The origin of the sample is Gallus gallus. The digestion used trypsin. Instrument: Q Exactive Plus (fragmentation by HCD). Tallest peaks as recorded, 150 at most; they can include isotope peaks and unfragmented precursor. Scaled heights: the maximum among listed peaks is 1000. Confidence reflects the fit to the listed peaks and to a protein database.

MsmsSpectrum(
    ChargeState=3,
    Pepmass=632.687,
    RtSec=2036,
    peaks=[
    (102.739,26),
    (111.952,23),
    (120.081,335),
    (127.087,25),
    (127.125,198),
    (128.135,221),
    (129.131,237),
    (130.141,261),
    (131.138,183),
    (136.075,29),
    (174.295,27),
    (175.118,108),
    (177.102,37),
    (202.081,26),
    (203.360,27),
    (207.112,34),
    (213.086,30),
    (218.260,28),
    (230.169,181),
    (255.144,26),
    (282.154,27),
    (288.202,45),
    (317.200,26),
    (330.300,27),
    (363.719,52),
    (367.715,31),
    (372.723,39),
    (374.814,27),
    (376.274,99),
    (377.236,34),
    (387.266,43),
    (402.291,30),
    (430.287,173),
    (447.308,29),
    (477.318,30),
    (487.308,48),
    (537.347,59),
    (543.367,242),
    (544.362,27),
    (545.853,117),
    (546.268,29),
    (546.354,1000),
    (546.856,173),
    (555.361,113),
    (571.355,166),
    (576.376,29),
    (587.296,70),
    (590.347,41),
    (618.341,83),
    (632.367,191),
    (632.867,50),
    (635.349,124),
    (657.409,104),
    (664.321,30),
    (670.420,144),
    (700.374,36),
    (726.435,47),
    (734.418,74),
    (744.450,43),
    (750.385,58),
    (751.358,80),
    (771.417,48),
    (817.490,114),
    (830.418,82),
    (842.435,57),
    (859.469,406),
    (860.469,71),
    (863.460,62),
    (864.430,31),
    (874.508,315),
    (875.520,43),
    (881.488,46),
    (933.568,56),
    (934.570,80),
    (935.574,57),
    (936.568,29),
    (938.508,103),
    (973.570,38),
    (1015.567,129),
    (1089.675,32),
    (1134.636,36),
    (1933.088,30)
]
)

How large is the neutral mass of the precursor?
Neutral mass: 1895.039 Da; formula: (m/z − 1.00728) × 3.

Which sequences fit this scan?
1) (+229.16)-SLLNSDVGFVTM(+15.99)VLR: 99%

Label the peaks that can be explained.
175.118 → y1 +R
288.202 → y2 +L
387.266 → y3 +V
635.349 → y5 +TM(+15.99)
734.418 → y6 +V
367.715 → y6++
881.488 → y7 +F
938.508 → y8 +G
317.200 → b1 +(+229.16)-S
430.287 → b2 +L
543.367 → b3 +L
657.409 → b4 +N
744.450 → b5 +S
859.469 → b6 +D
1015.567 → b8 +VG
571.355 → y5-CH4SO
670.420 → y6-CH4SO
817.490 → y7-CH4SO
863.460 → y7-H2O
874.508 → y8-CH4SO
726.435 → b5-H2O
842.435 → b6-NH3
402.291 → a2
120.081 → immonium F
230.169 → cleaved tag
127.125 → reporter ion
128.135 → reporter ion
129.131 → reporter ion
130.141 → reporter ion
131.138 → reporter ion
860.469 → b6 13C